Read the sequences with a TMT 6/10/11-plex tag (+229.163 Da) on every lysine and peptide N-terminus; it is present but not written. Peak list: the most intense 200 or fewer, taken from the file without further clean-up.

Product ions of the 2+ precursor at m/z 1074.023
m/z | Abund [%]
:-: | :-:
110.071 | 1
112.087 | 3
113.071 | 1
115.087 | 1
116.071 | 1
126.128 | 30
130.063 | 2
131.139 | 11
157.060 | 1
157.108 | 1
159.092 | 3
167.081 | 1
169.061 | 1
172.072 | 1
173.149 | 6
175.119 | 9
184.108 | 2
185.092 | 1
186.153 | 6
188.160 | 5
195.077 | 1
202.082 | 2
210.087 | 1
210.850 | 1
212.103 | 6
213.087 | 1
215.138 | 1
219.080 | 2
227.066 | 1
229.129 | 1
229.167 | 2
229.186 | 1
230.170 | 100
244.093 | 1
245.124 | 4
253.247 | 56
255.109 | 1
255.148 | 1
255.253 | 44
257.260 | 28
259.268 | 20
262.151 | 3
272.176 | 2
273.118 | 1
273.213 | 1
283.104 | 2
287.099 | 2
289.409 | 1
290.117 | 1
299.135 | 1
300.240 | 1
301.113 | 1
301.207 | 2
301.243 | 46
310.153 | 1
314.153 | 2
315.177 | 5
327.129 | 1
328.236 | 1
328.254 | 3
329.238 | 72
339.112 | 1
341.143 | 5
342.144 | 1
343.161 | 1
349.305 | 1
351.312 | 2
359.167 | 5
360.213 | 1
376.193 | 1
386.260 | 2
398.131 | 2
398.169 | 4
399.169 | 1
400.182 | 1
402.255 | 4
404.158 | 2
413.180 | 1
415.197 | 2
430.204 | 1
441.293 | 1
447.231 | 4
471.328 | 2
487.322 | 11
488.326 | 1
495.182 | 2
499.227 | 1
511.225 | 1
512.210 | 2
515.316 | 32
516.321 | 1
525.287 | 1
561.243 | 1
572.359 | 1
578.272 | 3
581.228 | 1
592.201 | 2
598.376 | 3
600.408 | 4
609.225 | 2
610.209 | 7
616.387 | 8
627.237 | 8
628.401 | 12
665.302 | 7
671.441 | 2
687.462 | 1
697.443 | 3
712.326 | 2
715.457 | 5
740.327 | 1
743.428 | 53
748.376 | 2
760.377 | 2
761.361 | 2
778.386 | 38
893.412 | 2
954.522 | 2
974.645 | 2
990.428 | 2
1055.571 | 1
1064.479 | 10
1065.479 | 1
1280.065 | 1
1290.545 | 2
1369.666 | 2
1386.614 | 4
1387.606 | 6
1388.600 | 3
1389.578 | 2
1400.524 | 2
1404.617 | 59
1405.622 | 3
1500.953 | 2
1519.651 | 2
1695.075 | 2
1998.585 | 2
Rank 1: VWLDPNEGNDISMANSR - confident, 99%
Formula: C88[13C]4H144N25[15N]O31S
Cleavages seen: 14 of 16
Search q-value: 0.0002
Peak annotations:
mz,ion
112.087,R-17 immonium
126.128,reporter
131.139,reporter
157.108,y1-18
159.092,W immonium
172.072,internal-GN
175.119,y1
184.108,internal-PN-28
185.092,internal-DP-28
202.082,internal-NS
212.103,internal-PN
213.087,internal-DP
219.080,internal-SM
230.170,intact tag
244.093,internal-NE
245.124,y2-17
255.109,internal-ANS-18
262.151,y2
273.118,internal-ANS
283.104,internal-NEG-18
287.099,internal-GND
290.117,internal-SMA
301.113,internal-NEG
301.243,a1
327.129,internal-DPN
329.238,b1
341.143,internal-PNE
342.144,internal-PNE M+1
343.161,internal-NDI
359.167,y3-17
376.193,y3
398.169,internal-PNEG
399.169,internal-PNEG M+1
400.182,internal-GNDI
404.158,internal-SMAN
415.197,internal-WLD
430.204,y4-17
447.231,y4
487.322,a2
488.326,a2 M+1
512.210,internal-PNEGN
515.316,b2
516.321,b2 M+1
561.243,y5-17
578.272,y5
600.408,a3
627.237,internal-PNEGND
628.401,b3
665.302,y6
743.428,b4
760.377,y7-18
761.361,y7-17
778.386,y7
893.412,y8
954.522,b6
990.428,y9-17
1064.479,y10
1065.479,y10 M+1
1290.545,y12-17
1369.666,b10
1386.614,y13-18
1387.606,y13-18 M+1
1388.600,y13-18 M+2
1404.617,y13
1405.622,y13 M+1
1519.651,y14

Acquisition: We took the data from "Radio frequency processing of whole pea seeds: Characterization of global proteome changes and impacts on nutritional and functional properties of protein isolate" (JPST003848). Species of origin: Lathyrus oleraceus subsp. oleraceus. Sample conditions: material: seed protein isolate. Digest: trypsin. Recorded on Q Exactive.